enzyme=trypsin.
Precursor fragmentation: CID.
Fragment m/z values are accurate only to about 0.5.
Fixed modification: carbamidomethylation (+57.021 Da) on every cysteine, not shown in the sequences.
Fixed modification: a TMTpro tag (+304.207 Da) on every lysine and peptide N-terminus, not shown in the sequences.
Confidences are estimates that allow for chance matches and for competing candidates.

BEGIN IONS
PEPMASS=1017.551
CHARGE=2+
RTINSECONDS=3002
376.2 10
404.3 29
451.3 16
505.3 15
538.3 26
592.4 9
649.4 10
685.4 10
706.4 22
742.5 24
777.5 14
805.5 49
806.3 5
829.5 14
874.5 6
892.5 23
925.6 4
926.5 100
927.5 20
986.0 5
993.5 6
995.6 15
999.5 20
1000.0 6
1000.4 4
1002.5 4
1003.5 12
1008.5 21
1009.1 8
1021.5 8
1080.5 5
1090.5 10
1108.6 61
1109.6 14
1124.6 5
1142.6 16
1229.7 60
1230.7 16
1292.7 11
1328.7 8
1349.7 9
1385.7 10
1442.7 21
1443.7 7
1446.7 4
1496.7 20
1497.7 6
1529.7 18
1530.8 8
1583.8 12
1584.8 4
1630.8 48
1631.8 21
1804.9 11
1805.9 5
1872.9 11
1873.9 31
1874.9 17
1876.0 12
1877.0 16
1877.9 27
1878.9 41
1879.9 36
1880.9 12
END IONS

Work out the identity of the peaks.
y(1) +K = 451.3, y(2) +S = 538.3, y(3) +F = 685.4, y(4) +G = 742.5, y(5) +S = 829.5, y(6) +P = 926.5, y(8) +ES = 1142.6, y(9) +S = 1229.7, y(10) +V = 1328.7, y(11) +G = 1385.7, y(12) +G = 1442.7, y(13) +S = 1529.7, y(14) +T = 1630.8, b(1) +V = 404.3, b(2) +T = 505.3, b(3) +S = 592.4, b(4) +G = 649.4, b(5) +G = 706.4, b(6) +V = 805.5, b(7) +S = 892.5, b(8) +E = 1021.5, b(9) +S = 1108.6, b(11) +PS = 1292.7, b(12) +G = 1349.7, b(13) +F = 1496.7, b(14) +S = 1583.8, y(7)-18 = 995.6, y(8)-18 = 1124.6, b(7)-18 = 874.5, b(8)-18 = 1003.5, b(9)-18 = 1090.5, a(1) = 376.2, a(6) = 777.5, a(8) = 993.5, parent-18(2+) = 1008.5, b(6) isotope = 806.3, y(6) isotope = 927.5, b(9) isotope = 1109.6, y(9) isotope = 1230.7, y(12) isotope = 1443.7, b(13) isotope = 1497.7, y(13) isotope = 1530.8, b(14) isotope = 1584.8, y(14) isotope = 1631.8

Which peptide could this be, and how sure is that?
1) VTSGGVSESPSGFSK	almost certain, 99%

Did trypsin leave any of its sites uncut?
No missed sites.

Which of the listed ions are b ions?
b1, b2, b3, b4, b5, b6, b7, b8, b9, b11, b12, b13 and b14.

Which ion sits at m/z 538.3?
The ion y(2) accounts for m/z 538.3: the last 2 residues (SK), charge 1+.